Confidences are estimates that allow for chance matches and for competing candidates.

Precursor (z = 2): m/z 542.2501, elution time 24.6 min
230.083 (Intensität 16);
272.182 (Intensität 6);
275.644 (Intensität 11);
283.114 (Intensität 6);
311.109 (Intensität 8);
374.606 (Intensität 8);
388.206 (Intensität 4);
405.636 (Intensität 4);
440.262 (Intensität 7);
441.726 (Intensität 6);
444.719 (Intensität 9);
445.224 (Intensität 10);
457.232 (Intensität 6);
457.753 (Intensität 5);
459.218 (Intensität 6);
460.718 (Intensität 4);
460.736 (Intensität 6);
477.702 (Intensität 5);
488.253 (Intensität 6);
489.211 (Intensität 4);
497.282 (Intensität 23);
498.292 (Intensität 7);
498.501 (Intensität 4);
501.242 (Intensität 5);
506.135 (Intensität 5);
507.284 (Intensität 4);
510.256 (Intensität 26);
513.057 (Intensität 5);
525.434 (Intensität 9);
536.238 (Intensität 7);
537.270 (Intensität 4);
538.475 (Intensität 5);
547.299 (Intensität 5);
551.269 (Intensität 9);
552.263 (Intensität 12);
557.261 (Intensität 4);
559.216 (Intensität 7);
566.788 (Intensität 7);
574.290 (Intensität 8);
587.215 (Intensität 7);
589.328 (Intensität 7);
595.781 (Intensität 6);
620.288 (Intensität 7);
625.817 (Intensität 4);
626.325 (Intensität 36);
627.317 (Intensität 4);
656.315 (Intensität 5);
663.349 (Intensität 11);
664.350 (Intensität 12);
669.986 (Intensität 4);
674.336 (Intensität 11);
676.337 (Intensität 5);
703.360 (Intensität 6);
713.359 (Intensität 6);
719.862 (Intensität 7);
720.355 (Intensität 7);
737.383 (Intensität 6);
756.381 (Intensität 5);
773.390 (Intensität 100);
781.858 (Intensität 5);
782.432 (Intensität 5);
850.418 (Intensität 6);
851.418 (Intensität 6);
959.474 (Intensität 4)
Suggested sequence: YM[Oxidation]FEGPAPR (99%)
PTMs: oxidation on M2
Mass error: +0.1 ppm
Protein match: Ectonucleotide pyrophosphatase/phosphodiesterase family member 3 (ENPP3, P15396)
Residues: 396-404
Protein's organism: Bos taurus
Neutral mass: 1082.486 Da
Termini: one end was not made by the enzyme
Order not shown by the fragments: P6-R9
Fragment assignments:
- 283.11: a2
- 311.11: b2
- 440.26: y4
- 460.72: y8^2+
- 497.28: y5
- 587.22: b4
- 626.33: y6
- 773.39: y7

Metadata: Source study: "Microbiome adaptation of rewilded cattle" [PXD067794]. Sample: Bos taurus. Sample details: material: feces; setting: rewilded free-ranging herd, forest and coastal foraging; extract: microbial cell protein, in-gel tryptic digest. The protease here was trypsin. Instrument: timsTOF Pro.